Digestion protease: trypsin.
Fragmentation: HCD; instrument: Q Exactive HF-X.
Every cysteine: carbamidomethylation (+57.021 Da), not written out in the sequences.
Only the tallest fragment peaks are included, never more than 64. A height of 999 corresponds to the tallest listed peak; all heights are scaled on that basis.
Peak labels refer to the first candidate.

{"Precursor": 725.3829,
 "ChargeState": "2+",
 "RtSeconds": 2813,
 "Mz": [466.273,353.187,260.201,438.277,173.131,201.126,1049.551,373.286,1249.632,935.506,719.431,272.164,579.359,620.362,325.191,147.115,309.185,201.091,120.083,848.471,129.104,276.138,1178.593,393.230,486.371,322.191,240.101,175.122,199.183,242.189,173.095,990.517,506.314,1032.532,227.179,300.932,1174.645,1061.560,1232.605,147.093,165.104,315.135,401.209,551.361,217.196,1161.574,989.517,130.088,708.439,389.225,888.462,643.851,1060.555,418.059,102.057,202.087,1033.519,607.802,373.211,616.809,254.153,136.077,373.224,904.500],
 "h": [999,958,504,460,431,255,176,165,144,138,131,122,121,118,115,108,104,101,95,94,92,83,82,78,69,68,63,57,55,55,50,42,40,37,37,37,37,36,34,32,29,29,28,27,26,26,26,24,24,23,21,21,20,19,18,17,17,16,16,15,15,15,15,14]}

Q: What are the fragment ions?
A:
m/z 175.122: y1+ +R
m/z 322.191: y2+ +F
m/z 393.230: y3+ +A
m/z 506.314: y4+ +L
m/z 620.362: y5+ +N
m/z 719.431: y6+ +V
m/z 848.471: y7+ +E
m/z 935.506: y8+ +S
m/z 1049.551: y9+ +N
m/z 1178.593: y10+ +E
m/z 1249.632: y11+ +A
m/z 201.126: b2+ +SI
m/z 272.164: b3+ +A
m/z 401.209: b4+ +E
m/z 1032.532: y9-NH3+
m/z 1161.574: y10-NH3+
m/z 1232.605: y11-NH3+
m/z 616.809: y11-NH3++
m/z 254.153: b3-H2O+
m/z 173.131: a2+
m/z 373.211: a4+
m/z 315.135: int. AEN
m/z 102.057: imm(E)
m/z 120.083: imm(F)

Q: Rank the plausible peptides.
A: {"SIAENSEVNLAFR": 0.99}

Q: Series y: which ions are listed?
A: y1, y2, y3, y4, y5, y6, y7, y8, y9, y10 and y11.

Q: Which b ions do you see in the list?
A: b2, b3 and b4.

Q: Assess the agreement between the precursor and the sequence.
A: The computed m/z is 725.3703; the error is therefore +17.4 ppm.